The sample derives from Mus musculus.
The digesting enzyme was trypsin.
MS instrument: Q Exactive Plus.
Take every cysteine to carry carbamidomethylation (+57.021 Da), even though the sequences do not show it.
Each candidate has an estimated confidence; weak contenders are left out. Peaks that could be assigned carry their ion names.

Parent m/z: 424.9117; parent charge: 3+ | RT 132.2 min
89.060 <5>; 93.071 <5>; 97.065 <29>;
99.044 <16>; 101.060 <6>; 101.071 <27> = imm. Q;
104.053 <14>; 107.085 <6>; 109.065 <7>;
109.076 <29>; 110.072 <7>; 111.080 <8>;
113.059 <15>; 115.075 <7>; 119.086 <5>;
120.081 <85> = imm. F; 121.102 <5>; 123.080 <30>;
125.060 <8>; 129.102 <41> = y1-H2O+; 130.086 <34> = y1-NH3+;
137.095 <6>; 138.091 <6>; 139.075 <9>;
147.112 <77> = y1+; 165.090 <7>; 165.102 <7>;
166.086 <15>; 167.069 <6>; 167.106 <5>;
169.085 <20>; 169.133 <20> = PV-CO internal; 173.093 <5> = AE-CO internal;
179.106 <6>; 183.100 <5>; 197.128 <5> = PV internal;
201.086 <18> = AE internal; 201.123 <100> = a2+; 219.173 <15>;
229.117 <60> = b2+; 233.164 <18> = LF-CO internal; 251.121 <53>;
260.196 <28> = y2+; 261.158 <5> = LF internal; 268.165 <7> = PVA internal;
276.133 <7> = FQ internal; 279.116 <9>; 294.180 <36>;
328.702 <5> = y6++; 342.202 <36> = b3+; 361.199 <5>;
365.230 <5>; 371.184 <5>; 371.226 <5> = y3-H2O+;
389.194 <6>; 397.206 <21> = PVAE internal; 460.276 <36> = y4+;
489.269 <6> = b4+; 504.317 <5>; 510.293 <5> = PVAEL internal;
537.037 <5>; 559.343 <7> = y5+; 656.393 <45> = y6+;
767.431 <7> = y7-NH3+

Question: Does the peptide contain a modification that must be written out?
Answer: No, there is none to report.

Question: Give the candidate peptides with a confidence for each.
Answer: DLLFQPVAELK
Assignment confidence: 99%

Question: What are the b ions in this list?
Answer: b2, b3 and b4.

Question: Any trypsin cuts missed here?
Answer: None were missed.

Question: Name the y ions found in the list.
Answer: y1, y2, y4, y5 and y6.

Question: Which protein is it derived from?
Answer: ATP-dependent 6-phosphofructokinase, platelet type (Pfkp, Q9WUA3), residues 725 to 735.